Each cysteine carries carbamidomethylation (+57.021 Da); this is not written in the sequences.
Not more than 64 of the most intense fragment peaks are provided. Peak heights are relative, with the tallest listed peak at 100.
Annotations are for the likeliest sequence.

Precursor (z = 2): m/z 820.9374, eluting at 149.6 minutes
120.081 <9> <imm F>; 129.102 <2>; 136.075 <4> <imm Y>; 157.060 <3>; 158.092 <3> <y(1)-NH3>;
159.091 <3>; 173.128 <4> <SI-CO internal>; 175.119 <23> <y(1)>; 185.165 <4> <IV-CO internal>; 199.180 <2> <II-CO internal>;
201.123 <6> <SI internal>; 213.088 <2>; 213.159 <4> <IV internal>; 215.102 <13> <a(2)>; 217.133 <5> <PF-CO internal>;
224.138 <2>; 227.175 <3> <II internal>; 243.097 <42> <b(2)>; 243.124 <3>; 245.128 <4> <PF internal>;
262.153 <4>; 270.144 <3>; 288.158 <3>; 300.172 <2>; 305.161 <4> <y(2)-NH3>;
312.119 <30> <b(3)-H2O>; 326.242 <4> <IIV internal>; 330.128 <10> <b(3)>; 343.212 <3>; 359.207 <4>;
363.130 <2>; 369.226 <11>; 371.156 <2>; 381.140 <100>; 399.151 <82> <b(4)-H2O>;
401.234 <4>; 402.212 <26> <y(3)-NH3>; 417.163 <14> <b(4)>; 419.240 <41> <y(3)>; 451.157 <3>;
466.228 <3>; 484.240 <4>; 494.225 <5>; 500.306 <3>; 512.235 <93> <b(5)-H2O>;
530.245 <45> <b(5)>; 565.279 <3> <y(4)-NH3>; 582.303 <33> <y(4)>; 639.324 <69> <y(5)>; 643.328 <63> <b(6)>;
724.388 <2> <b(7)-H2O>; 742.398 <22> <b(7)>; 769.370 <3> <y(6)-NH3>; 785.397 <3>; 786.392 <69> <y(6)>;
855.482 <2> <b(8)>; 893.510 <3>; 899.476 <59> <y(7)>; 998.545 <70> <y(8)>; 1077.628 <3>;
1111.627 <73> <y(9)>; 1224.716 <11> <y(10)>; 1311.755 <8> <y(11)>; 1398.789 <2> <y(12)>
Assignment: [Formyl]-DVSSIIVLFGYPFR, probability 0.90
Explained intensity: 84%; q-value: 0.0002; Protein: Synaptophysin-like protein 2 (Sypl2, O89104); Protein positions: 72-85; Organism: Mus musculus; Order not fixed by the main ion series: D1-V2, P12-F13

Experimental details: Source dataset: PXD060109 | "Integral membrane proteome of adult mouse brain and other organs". In terms of species, the sample is from Mus musculus. The sample: genotype: wild type; material: skeletal muscle; extract: integral membrane fraction (carbonate-extracted); time: adult. The protein sample was treated with trypsin for digestion.